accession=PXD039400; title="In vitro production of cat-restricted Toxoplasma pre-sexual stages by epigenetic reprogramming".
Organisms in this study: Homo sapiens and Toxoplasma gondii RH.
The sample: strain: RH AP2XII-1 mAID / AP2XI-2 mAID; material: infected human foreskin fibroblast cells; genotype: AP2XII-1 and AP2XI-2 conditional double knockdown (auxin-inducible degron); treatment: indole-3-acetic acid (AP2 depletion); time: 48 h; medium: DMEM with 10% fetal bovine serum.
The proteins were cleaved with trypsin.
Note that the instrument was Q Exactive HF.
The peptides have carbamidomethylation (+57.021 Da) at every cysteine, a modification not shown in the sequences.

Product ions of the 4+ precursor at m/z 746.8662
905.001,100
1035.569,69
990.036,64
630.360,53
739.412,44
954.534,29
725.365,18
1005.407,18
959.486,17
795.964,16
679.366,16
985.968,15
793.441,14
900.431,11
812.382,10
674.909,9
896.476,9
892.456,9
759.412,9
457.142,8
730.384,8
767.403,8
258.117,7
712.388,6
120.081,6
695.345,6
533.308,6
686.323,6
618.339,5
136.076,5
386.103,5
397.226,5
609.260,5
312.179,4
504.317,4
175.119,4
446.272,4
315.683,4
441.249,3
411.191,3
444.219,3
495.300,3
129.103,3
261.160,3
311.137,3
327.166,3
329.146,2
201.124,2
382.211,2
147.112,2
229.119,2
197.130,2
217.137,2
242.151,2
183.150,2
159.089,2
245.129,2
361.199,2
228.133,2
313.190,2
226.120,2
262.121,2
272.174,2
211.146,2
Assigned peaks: 175.119 [y1 +R]; 446.272 [y4 +LSA]; 533.308 [y5 +S]; 630.360 [y6 +P]; 315.683 [y6^2+]; 1005.407 [b9]; 120.081 [F immonium]; 136.076 [Y immonium]
Proposed sequence: KEDYDGPEAIYFFEDHTALIPSLSAR [60%]